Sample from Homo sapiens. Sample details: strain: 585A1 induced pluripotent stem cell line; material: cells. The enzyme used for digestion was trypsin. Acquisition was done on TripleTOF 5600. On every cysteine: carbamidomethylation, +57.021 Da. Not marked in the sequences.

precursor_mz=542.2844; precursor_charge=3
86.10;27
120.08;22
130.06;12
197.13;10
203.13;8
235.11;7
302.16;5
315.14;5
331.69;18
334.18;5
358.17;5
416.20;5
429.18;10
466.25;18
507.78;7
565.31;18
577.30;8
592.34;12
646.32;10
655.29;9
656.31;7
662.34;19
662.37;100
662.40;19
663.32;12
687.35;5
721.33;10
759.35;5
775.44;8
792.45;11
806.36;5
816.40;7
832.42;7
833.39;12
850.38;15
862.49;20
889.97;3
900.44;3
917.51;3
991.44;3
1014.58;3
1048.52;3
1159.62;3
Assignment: MVAFAGWSLPVQYR
Estimated probability: 0.90
PTMs: none; Chemical formula: C77H113N19O18S; Theoretical neutral mass: 1623.8232 Da; Mass error: +5.0 ppm; Bond coverage: 7 of 13; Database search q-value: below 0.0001
Identified fragments:
y5	662.37
L/I immonium	86.10
F immonium	120.08
y7	862.49
y11²⁺	662.34
y3	466.25
y5²⁺	331.69
y4	565.31
b8	850.38
y6	775.44
a2	203.13
b6	577.30
b3	302.16
b11	1159.62